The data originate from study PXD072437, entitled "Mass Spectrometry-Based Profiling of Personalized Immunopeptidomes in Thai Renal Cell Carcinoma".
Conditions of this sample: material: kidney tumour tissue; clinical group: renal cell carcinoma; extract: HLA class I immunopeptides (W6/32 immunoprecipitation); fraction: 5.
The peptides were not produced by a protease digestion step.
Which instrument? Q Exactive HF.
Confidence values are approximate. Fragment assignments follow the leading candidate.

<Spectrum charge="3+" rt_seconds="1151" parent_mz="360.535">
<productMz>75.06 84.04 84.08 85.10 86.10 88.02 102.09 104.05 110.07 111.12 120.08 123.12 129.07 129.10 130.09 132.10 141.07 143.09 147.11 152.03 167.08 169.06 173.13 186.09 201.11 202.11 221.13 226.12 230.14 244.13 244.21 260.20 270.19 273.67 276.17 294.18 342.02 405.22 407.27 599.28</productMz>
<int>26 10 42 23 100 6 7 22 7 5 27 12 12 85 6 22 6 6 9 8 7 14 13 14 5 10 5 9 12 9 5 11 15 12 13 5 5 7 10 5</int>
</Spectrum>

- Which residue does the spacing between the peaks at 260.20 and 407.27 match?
  gap=147.07; residue=phenylalanine (F); residue mass=147.07

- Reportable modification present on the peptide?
  Nope.

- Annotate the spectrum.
  imm. Q-NH3 84.04
imm. K-NH3 84.08
imm. L/I 86.10
imm. M 104.05
imm. F 120.08
y1 132.10
b2-NH3 169.06
b2 186.09
y2 260.20
y3 407.27

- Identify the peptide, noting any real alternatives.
  GQMDKIFKI [98%]